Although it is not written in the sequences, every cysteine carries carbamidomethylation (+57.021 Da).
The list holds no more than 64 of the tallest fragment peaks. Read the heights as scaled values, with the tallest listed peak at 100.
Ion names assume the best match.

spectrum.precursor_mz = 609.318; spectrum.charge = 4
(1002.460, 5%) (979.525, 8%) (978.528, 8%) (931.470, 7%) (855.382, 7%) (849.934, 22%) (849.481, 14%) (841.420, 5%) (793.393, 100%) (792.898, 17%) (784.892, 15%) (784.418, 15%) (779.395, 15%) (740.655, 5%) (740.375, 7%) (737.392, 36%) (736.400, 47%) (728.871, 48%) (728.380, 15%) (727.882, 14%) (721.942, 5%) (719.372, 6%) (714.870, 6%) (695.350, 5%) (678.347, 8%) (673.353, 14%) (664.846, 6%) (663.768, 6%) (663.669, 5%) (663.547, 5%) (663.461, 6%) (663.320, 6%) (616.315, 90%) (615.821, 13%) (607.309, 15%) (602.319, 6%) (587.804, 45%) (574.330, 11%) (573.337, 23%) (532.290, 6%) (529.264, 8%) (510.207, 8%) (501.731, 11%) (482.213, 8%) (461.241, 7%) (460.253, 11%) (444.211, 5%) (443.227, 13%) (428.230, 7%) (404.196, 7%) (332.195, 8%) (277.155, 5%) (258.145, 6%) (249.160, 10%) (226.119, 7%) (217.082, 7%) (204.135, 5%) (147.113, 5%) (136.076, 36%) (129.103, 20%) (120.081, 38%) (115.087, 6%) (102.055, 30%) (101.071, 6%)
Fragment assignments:
- 793.393: b14++ isotope
- 736.400: y6
- 136.076: imm(Y)
- 102.055: imm(E)
- 573.337: y5
- 129.103: y1-H2O
- 792.898: b14++
- 607.309: b11-NH3++
- 728.380: b13++
- 849.481: y7
- 615.821: b11++
- 460.253: y4
- 979.525: y8 isotope
- 978.528: y8
- 332.195: y3
- 719.372: y6-NH3
- 101.071: imm(Q)
- 602.319: y10++
- 204.135: y2
- 147.113: y1
Peptide call: NALRRPSYTNGPQEIYIQQGK via the M+1 peak - 0.90
Modified residues: none
Calculated mass: 2432.2561 Da
Bond coverage: 9 of 20
Precursor neutral mass: 2433.243 Da (M+1 peak)
Stretches of unproven order: N1-G11, P12-Q13

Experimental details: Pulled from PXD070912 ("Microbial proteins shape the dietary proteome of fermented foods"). Sample conditions: material: tempeh; extract: SDS lysate, S-Trap tryptic peptides. The proteins had been digested by trypsin. Spectra from Orbitrap Exploris 480, fragmentation method HCD.